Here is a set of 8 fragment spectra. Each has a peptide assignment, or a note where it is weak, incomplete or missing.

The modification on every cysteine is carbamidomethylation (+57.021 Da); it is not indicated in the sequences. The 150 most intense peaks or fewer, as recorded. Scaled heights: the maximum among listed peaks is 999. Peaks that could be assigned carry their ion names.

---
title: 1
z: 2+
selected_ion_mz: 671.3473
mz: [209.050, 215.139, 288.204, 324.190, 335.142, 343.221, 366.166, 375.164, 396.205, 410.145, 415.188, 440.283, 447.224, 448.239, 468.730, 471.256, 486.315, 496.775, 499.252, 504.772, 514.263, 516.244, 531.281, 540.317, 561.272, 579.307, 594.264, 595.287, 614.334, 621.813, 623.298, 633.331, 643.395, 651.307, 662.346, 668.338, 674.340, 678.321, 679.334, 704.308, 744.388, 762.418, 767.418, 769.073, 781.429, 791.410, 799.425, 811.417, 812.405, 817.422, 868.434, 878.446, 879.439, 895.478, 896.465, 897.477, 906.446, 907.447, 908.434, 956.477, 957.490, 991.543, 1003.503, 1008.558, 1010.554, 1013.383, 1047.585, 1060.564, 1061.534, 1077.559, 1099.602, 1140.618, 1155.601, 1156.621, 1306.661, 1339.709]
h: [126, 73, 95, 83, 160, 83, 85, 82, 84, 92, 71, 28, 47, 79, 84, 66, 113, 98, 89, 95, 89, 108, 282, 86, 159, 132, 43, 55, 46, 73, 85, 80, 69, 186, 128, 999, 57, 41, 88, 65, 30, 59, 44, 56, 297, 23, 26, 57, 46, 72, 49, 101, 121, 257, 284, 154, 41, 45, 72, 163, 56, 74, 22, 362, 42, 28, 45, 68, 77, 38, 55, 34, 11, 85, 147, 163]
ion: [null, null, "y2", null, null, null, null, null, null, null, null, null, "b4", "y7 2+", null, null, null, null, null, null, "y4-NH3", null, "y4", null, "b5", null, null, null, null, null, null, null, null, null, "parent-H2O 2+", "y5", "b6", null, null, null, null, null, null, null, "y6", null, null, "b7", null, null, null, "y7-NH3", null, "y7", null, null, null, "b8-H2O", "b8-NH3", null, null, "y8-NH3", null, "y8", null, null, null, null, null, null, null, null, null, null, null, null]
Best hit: DAFLNIHNELR (0.99)
Neutral mass: 1340.680 Da; Peptide ends: one end was not made by the enzyme; Residues whose order the peaks leave open: D1-F3, N8-E9, L10-R11

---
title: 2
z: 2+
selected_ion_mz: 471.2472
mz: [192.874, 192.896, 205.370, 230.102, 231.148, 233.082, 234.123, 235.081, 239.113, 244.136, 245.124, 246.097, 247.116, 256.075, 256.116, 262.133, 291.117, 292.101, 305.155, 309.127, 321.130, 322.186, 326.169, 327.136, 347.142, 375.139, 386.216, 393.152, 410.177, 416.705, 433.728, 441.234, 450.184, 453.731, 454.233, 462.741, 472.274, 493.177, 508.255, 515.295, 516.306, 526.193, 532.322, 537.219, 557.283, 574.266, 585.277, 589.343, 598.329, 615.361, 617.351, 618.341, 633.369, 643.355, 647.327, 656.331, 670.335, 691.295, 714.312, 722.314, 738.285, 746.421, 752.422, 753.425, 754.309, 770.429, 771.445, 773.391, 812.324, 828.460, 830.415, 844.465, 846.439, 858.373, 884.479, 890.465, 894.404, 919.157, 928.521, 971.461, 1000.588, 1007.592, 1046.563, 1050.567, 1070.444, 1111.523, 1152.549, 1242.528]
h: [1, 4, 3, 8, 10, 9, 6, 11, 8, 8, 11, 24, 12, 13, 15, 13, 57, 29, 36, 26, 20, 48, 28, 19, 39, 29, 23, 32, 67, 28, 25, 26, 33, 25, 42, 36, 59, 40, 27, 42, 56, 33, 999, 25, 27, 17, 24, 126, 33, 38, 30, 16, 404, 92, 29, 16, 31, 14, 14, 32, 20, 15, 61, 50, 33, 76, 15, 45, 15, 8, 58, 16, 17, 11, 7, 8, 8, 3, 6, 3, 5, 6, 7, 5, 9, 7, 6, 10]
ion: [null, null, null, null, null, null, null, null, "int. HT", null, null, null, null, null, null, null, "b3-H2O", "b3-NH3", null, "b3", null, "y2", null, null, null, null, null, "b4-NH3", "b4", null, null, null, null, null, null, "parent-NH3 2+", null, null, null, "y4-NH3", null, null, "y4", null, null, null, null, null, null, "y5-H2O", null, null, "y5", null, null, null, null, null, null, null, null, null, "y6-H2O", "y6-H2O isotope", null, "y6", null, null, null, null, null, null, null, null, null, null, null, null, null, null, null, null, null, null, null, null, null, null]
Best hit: GNHTPIFR (0.98)
Neutral mass: 940.480 Da; Peptide ends: one end was not made by the enzyme; Residues whose order the peaks leave open: G1-N2, P5-I6, F7-R8

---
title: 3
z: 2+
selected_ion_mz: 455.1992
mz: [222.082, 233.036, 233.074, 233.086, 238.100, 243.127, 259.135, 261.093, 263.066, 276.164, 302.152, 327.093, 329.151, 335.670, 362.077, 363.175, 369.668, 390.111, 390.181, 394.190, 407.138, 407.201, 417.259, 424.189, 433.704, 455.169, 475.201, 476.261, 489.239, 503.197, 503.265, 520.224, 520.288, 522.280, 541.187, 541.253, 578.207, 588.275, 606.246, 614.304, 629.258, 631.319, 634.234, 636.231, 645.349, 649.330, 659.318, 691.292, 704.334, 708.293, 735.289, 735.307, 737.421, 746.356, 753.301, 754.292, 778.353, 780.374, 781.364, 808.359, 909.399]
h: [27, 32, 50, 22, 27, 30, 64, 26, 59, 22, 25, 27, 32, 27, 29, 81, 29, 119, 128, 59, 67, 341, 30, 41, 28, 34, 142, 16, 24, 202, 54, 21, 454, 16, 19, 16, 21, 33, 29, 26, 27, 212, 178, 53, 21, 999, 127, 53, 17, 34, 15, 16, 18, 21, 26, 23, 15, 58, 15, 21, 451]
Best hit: unknown
Neutral mass: 908.384 Da

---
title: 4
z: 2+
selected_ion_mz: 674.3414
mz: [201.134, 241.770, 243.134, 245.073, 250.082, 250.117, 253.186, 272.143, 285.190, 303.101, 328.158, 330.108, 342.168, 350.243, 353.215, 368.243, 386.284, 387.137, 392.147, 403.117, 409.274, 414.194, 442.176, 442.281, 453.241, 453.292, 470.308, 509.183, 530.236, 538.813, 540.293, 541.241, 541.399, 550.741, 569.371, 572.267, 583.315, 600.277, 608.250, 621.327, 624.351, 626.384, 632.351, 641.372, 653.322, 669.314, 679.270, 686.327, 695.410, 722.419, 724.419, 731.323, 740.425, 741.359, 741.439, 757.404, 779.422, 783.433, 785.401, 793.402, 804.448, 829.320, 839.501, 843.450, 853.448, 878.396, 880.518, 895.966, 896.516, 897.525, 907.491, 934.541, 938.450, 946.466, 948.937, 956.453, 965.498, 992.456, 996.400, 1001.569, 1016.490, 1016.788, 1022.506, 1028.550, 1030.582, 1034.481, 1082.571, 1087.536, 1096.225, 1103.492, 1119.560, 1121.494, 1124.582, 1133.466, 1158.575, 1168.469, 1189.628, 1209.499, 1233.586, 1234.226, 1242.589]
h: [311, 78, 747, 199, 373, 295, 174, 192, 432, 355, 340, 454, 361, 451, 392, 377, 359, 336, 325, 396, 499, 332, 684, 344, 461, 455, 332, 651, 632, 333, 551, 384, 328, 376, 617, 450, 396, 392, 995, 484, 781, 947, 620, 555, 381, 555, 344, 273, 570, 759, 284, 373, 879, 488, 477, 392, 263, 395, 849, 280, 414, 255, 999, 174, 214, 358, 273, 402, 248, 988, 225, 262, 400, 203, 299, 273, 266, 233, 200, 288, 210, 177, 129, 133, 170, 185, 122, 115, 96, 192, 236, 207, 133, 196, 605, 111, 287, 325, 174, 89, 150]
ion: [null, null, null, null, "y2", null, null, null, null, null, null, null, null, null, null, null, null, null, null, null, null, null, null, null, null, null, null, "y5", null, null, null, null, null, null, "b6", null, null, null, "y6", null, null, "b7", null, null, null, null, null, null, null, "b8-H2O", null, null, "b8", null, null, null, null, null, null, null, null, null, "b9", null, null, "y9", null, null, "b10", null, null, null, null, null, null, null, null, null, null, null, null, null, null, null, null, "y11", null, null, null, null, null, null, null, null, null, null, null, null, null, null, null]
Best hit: ITVVGVGNVGMACA (0.99)
Neutral mass: 1346.668 Da; Peptide ends: one end was not made by the enzyme; Residues whose order the peaks leave open: I1-V3, V4-G5, M11-A12, C13-A14

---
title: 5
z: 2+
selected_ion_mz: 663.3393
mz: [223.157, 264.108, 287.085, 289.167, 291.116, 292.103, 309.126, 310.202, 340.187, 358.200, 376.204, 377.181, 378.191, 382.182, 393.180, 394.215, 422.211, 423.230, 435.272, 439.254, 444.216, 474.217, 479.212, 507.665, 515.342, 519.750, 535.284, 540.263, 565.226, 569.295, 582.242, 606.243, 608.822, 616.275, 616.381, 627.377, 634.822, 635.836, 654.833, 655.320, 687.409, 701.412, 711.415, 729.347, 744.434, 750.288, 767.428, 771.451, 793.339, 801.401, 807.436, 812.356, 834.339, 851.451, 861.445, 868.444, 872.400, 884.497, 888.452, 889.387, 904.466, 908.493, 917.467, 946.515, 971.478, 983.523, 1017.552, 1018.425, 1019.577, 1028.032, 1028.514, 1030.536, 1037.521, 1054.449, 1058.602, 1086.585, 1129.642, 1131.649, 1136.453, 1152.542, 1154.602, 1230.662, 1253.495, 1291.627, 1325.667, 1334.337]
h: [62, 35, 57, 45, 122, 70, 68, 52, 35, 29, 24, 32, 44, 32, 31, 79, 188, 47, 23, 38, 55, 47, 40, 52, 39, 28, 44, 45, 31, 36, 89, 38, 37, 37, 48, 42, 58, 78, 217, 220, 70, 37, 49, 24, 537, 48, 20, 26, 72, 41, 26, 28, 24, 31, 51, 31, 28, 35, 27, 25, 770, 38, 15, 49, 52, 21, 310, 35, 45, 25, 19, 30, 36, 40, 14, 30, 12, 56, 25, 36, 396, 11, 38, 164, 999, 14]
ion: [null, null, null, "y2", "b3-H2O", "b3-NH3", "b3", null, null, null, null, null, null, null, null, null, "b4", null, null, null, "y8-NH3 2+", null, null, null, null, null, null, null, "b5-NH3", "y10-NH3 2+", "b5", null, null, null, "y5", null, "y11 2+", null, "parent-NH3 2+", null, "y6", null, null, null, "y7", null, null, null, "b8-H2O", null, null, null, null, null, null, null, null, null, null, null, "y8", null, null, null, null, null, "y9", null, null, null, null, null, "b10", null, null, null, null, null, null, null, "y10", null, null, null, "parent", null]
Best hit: GNHLCGATLLNR (0.99)
Neutral mass: 1324.664 Da; Peptide ends: one end was not made by the enzyme; Residues whose order the peaks leave open: T8-L10, N11-R12

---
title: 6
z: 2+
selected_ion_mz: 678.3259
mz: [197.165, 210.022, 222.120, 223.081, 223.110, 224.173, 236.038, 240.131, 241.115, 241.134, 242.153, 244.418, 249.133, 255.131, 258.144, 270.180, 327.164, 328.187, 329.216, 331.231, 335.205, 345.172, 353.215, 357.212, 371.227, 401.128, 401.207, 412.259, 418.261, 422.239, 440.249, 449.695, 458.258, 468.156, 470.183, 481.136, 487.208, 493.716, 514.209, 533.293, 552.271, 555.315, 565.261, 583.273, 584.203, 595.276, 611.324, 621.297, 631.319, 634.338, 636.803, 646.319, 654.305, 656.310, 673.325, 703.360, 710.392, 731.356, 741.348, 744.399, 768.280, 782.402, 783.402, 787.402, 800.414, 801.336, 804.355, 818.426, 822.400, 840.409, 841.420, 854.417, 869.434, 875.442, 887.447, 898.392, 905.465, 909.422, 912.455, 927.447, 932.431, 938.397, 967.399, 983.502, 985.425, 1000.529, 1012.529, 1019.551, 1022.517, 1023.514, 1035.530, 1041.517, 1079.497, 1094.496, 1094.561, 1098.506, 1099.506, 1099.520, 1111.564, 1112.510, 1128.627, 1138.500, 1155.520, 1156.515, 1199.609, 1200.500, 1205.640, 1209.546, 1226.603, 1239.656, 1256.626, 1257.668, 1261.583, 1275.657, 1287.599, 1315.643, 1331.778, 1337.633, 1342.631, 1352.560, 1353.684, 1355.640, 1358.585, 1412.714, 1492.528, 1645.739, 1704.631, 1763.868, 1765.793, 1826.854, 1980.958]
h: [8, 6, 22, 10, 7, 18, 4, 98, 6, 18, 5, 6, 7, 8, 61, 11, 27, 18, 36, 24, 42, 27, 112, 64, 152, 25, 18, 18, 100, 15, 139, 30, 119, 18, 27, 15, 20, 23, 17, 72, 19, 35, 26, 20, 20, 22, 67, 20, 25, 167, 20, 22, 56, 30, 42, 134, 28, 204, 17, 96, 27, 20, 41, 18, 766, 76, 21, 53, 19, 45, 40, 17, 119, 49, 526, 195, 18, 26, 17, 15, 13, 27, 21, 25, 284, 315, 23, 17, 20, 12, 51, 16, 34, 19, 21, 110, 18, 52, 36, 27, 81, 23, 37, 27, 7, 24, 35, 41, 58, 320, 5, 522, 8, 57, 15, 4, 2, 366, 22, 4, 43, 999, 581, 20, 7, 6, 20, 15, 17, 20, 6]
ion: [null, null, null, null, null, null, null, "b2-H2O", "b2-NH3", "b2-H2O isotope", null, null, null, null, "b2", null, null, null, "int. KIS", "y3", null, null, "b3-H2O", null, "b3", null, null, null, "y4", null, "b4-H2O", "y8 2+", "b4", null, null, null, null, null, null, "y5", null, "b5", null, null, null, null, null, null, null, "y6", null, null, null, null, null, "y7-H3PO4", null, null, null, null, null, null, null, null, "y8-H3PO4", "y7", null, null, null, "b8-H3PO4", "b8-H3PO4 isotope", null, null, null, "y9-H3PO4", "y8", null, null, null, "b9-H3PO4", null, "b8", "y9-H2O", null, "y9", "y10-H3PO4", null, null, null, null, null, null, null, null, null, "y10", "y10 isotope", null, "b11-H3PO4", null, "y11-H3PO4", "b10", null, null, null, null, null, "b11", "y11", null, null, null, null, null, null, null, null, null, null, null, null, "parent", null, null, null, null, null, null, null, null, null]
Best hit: EKISPS[Phospho]TDSLAK (0.98)
Neutral mass: 1354.637 Da; Residues whose order the peaks leave open: none

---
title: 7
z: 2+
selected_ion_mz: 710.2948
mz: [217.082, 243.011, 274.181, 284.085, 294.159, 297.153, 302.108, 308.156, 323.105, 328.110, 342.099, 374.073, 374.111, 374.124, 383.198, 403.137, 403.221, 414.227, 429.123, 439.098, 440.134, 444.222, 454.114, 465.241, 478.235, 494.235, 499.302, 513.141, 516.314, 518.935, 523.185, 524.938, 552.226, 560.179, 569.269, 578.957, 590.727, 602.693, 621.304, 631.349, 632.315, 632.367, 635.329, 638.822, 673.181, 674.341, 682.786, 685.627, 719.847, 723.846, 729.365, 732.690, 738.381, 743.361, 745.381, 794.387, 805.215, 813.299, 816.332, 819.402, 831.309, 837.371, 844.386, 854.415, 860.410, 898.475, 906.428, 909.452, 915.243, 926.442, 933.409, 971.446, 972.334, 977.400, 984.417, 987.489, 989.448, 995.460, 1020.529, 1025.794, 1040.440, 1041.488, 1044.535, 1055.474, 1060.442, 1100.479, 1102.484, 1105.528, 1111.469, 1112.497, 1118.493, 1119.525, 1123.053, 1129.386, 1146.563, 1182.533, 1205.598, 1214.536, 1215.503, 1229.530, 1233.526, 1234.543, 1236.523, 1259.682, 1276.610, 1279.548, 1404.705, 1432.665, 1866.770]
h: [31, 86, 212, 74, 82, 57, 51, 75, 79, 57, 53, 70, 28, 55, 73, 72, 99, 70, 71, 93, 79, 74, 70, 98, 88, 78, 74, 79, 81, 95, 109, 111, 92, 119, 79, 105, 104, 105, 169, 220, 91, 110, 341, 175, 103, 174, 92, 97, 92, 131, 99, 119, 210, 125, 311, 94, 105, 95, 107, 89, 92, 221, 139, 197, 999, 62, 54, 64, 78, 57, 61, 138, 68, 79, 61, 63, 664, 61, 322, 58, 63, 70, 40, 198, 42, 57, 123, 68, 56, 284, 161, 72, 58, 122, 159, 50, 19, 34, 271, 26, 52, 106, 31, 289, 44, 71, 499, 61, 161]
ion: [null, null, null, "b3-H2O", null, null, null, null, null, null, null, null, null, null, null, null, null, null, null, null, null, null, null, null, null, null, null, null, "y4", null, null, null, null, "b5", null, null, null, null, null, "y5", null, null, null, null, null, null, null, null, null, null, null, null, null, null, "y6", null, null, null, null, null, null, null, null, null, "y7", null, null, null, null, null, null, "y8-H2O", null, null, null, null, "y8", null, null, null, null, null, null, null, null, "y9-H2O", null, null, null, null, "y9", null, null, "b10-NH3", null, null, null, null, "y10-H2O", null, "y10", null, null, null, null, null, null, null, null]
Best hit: GEDEEDNN[Deamidated]LEVR (0.90); else GEDEEDN[Deamidated]NLEVR (0.05)
Neutral mass: 1418.575 Da; Residues whose order the peaks leave open: G1-E2, L9-R12

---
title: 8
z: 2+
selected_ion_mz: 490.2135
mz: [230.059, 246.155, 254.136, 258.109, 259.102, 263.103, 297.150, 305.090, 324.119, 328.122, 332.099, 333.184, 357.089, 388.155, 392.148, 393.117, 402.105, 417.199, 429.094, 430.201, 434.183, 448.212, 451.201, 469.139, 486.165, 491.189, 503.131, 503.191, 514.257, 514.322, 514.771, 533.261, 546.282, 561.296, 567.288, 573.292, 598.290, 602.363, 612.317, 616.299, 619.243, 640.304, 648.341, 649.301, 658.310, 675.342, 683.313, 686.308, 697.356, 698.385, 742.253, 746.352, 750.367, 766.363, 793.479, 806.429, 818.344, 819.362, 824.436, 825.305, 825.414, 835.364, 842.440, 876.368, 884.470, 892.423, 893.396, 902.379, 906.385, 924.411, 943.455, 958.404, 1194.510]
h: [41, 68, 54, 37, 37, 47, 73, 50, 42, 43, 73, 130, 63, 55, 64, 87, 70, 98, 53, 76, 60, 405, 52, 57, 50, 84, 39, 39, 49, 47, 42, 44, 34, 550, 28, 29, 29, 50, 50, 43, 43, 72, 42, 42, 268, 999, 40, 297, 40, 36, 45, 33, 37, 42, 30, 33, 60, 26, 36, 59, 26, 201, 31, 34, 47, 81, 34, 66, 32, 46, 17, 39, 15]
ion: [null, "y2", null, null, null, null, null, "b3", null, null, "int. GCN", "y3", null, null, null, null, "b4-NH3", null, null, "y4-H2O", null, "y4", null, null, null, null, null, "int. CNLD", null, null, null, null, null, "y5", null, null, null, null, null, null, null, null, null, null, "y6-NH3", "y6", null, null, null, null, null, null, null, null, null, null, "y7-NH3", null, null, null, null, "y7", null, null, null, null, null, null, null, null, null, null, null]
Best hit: SGCNLDSAR (0.99)
Neutral mass: 978.412 Da; Peptide ends: one end was not made by the enzyme; Residues whose order the peaks leave open: S1-G2, A8-R9

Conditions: Species: Mus musculus. Sperm lysed in 8 M urea with protease inhibitors, sonicated, BCA-quantified, trypsin-digested, TMT-labelled; UPLC coupled to timsTOF Pro; MaxQuant search against UniProt mouse. Enzyme used for proteolysis: trypsin. The peptides were measured on timsTOF Pro. The software merged each recognised isotope cluster into one peak at charge 1.